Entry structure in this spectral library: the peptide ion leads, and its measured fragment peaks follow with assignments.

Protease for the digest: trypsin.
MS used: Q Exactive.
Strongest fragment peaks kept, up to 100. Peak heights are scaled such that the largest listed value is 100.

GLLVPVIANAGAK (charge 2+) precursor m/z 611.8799
	136.0755(18)
	143.1176(24) <a2>
	147.1125(9) <y1>
	155.0812(8)
	169.1331(19)
	171.1124(37) <b2>
	173.0916(8)
	175.1185(27)
	185.1644(17)
	197.1281(23)
	200.1390(16) <y2-H2O>
	201.1228(10) <y2-NH3>
	215.1386(9)
	219.1485(20)
	228.1335(9)
	239.1747(19)
	247.1435(10)
	249.1229(10)
	283.1392(10)
	284.1960(92) <b3>
	301.1497(4)
	302.1492(6)
	310.2113(7) <int LVP>
	346.2073(17) <y4>
	348.1541(4)
	355.2690(8) <a4>
	359.1699(4)
	381.2485(7) <int PVIA>
	383.2638(4) <b4>
	385.1835(4)
	402.2129(4)
	403.2285(10)
	420.7492(10) <y9²⁺>
	430.2066(8)
	447.2229(3)
	448.2172(3)
	460.2509(11) <y5>
	461.2333(9)
	478.2654(5)
	495.2906(4) <int PVIAN>
	514.2584(3) <y6-NH3>
	515.2939(1)
	518.2568(3)
	531.2875(15) <y6>
	532.2714(7)
	549.3027(3)
	558.3033(3)
	566.3278(6) <int PVIANA>
	575.3283(22)
	644.3719(25) <y7>
	645.3552(10)
	647.3513(3)
	648.3508(4)
	662.3608(46)
	678.3921(26)
	731.3867(1)
	743.4388(8) <y8>
	744.4260(4)
	746.3821(4)
	766.3718(5)
	775.4442(41)
	777.4617(13)
	795.3925(1)
	822.4766(2)
	823.4658(6) <y9-NH3>
	836.4821(2)
	840.4915(100) <y9>
	841.4813(48)
	848.4970(18)
	864.3752(1)
	881.3961(9)
	915.5100(3)
	922.5124(28)
	939.5590(5) <y10>
	940.5464(3)
	977.5396(25)
	994.4805(6)
	995.6058(1)
	1009.6073(1)
	1023.5620(8)
	1124.6083(4)
Estimated probability: 0.99

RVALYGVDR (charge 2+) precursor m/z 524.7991
	130.0860(17)
	136.0755(39) <imm Y>
	141.1019(9)
	143.1176(15)
	147.1125(17)
	157.1079(11) <y1-H2O>
	158.0922(16) <y1-NH3>
	169.0968(9)
	175.1186(100) <y1>
	197.1282(10)
	201.1231(13)
	202.1071(32)
	211.1548(6)
	213.0861(6)
	215.0263(24)
	218.1496(6)
	226.1180(8)
	240.1337(8)
	258.1443(8)
	273.1191(10) <y2-NH3>
	304.1612(2)
	311.1712(2)
	327.2131(2) <b3>
	340.1976(2)
	341.2166(2)
	364.0092(2)
	374.1691(2)
	402.2115(6)
	402.2830(2)
	412.3029(2) <a4>
	419.2294(2)
	426.2335(2)
	440.2597(7)
	440.2952(3) <b4>
	446.2387(3) <y4>
	470.2696(2)
	495.2733(2)
	511.2959(3)
	515.7921(4) <prec-H2O²⁺>
	516.2849(43) <prec-NH3²⁺>
	582.3349(7)
	603.3635(2) <b5>
	609.2969(2) <y5>
	627.2990(8)
	637.7823(2)
	660.3807(12) <b6>
	679.3875(32)
	711.4117(2)
	722.3848(3) <y6>
	723.3931(3)
	731.4573(6) <a7>
	736.4102(2)
	759.4490(9) <b7>
	785.4133(2)
	790.4188(3)
	793.4191(19) <y7>
	801.4078(3)
	802.4891(5)
	831.4641(2)
	857.4479(8) <b8-NH3>
	874.4752(38) <b8>
	884.4535(2)
	892.4867(22) <y8>
	902.4698(7)
	936.5218(2)
	950.5004(3)
	989.5433(12)
Estimated probability: 0.99

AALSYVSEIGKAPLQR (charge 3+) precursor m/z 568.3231
	130.0863(25)
	136.0757(100) <imm Y>
	143.1178(28)
	147.1127(36)
	173.1284(20)
	175.1189(60) <y1>
	185.1648(22)
	187.1074(19)
	187.1439(21)
	193.0971(42)
	201.1232(66)
	207.1125(20)
	214.2576(36)
	215.1391(20)
	219.1487(14)
	229.1182(33)
	230.1125(15)
	233.1646(24)
	235.1075(17)
	235.1436(19)
	304.1615(6)
	311.1706(7)
	312.1537(13) <int SEI-H2O>
	319.1973(10)
	330.1656(9) <int SEI>
	336.1187(8)
	342.1761(8)
	355.1966(9)
	376.1861(7)
	383.1916(10)
	401.2024(8)
	410.2395(4) <int APLQ>
	416.2866(8)
	441.7793(4) <y8²⁺>
	457.2072(15)
	458.3075(3)
	466.2663(4)
	476.2583(4)
	485.2810(3)
	498.2297(8)
	513.3124(14) <y4>
	523.2856(29)
	524.2458(14)
	549.8151(14) <y10²⁺>
	584.3533(15) <y5>
	597.2979(13)
	599.3492(8) <y11²⁺>
	622.3553(41)
	630.3812(11)
	644.3978(4)
	647.3472(13)
	653.2881(16)
	661.3872(7)
	670.3878(4)
	672.3544(22)
	680.8815(12) <y12²⁺>
	700.3675(9)
	724.3979(20) <y13²⁺>
	735.4402(30)
	737.3777(4)
	743.4642(7)
	759.4255(12)
	760.4258(16)
	769.4688(36) <y7>
	781.4346(8)
	800.3567(19)
	806.4755(15)
	842.4620(4)
	858.4698(12)
	863.4652(8)
	874.4197(7)
	875.4829(10)
	882.5505(16) <y8>
	889.4707(9)
	900.5482(7)
	906.5365(18)
	907.5283(27)
	915.3824(34)
	921.4514(3)
	932.4821(35)
	935.4817(4)
	964.5422(4)
	992.4950(3)
	1004.5383(4)
	1011.5997(4) <y9>
	1021.4866(3)
	1022.5526(16)
	1031.5564(2)
	1036.5348(2)
	1098.6251(24) <y10>
	1197.6958(3) <y11>
Estimated probability: 0.99